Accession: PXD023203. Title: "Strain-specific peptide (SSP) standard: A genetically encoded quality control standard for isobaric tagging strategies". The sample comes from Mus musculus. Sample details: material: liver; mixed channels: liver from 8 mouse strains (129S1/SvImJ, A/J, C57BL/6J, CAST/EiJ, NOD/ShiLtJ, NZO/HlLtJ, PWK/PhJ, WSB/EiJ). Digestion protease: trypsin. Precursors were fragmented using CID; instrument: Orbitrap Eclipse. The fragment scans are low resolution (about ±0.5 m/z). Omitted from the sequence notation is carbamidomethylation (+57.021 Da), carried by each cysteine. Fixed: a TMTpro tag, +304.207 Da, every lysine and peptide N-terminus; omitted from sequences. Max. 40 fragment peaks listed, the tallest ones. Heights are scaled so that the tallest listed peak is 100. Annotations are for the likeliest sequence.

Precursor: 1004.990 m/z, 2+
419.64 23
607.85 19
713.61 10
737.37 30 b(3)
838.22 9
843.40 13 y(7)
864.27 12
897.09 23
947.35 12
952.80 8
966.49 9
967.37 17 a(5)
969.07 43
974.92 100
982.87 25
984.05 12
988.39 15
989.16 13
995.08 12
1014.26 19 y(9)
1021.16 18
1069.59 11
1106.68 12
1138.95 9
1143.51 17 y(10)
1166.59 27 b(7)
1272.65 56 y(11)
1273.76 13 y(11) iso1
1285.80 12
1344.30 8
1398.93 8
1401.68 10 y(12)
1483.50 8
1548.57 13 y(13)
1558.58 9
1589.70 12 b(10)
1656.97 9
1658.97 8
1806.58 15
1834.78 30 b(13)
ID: RFEEEGNPYYSSAR
Probability: 99%
PTMs: only the fixed ones
Calculated monoisotopic mass: 2007.9611 Da
Share of listed intensity explained: 35%
Backbone bonds with an ion: 8 of 13
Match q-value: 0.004
Precursor neutral mass: 2007.965 Da
Residues whose order the peaks leave open: G6-N7, P8-Y10, S11-A13